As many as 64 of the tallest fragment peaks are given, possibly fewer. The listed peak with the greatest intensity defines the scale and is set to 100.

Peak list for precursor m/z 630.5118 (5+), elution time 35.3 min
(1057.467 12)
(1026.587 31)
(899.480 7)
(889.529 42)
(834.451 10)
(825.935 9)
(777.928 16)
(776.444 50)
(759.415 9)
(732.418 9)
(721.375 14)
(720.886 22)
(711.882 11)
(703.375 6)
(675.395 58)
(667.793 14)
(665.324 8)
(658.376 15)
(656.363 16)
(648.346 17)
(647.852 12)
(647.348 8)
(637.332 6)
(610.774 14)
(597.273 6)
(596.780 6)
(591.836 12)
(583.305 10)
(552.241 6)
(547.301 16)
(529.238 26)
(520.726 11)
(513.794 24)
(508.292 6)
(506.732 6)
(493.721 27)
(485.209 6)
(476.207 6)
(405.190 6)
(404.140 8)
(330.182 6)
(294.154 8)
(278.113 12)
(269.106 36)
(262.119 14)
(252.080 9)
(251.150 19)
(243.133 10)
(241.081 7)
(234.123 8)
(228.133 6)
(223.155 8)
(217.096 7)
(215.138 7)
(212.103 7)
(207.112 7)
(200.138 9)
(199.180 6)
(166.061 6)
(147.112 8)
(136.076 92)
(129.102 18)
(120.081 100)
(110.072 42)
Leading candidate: MHKSVSSNDAYNFNLEEGVHLTPFRQK [almost certain, 99%]
PTMs: none | Formula: C138H210N40O43S | Calculated monoisotopic mass: 3147.5196 Da | Precursor mass error: +1.0 ppm | Intensity explained: 82% | Cleavages seen: 15 of 26 | Measured neutral mass: 3147.523 Da | Residues the ladder does not order: M1-H2, K3-V5, S6-D9, N14-L15, G18-V19, P23-Q26
Fragment matches:
| m/z | ion |
|---|---|
| 147.112 | y1 +K |
| 675.395 | y5 |
| 776.444 | y6 +T |
| 889.529 | y7 +L |
| 1026.587 | y8 +H |
| 513.794 | y8²⁺ |
| 591.836 | y10²⁺ +GV |
| 656.363 | y11²⁺ +E |
| 720.886 | y12²⁺ +E |
| 834.451 | y14²⁺ +NL |
| 269.106 | b2 +MH |
| 583.305 | b5 +KSV |
| 493.721 | b9²⁺ |
| 1057.467 | b10 +A |
| 529.238 | b10²⁺ |
| 610.774 | b11²⁺ +Y |
| 667.793 | b12²⁺ +N |
| 129.102 | y1-H2O |
| 658.376 | y5-NH3 |
| 759.415 | y6-NH3 |
| 647.348 | y11-H2O²⁺ |
| 647.852 | y11-NH3²⁺ |
| 711.882 | y12-H2O²⁺ |
| 825.935 | y14-NH3²⁺ |
| 899.480 | y15-NH3²⁺ |
| 485.209 | b9-NH3²⁺ |
| 520.726 | b10-NH3²⁺ |
| 200.138 | internal NL-CO |
| 215.138 | internal LT |
| 223.155 | internal HL-CO |
| 228.133 | internal NL |
| 234.123 | internal NF-CO |
| 243.133 | internal LE |
| 251.150 | internal HL |
| 262.119 | internal NF |
| 278.113 | internal YN |
| 294.154 | internal GVH |
| 404.140 | internal SSND |
| 110.072 | H immonium |
| 120.081 | F immonium |
| 136.076 | Y immonium |

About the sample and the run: Ions fragmented via HCD. Sample: chemically synthesised peptides.